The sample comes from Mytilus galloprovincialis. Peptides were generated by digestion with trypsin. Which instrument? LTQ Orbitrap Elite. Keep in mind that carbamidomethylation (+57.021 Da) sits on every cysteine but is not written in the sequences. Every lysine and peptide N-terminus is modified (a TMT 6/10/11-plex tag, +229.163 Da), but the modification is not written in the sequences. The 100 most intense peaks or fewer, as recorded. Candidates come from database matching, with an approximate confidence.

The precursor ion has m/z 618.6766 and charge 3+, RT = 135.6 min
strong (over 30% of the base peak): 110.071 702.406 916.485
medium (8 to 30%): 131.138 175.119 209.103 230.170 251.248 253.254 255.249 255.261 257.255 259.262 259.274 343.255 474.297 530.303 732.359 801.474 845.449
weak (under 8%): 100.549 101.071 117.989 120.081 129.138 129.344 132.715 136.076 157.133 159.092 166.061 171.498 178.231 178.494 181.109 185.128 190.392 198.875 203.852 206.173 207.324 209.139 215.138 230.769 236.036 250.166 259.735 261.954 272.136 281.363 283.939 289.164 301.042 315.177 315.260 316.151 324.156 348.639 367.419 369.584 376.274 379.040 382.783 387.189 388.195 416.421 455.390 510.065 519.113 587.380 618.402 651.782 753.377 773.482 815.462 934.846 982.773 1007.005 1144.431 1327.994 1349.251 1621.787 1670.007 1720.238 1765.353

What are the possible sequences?
IMLDVHAISDLQNR
Probability correct: 99%

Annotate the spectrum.
175.119  y1
289.164  y2
530.303  y4
732.359  y6
845.449  y7
916.485  y8
343.255  b1
474.297  b2
587.380  b3
702.406  b4
801.474  b5
272.136  y2-NH3
315.260  a1
773.482  a5
157.133  internal AI-CO
181.109  internal HA-CO
185.128  internal AI
209.103  internal HA
316.151  internal ISD
387.189  internal AISD
101.071  imm Q
110.071  imm H
230.170  intact tag
129.138  reporter
131.138  reporter
388.195  internal AISD M+1

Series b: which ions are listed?
b1, b2, b3, b4 and b5.

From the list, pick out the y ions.
y1, y2, y4, y6, y7 and y8.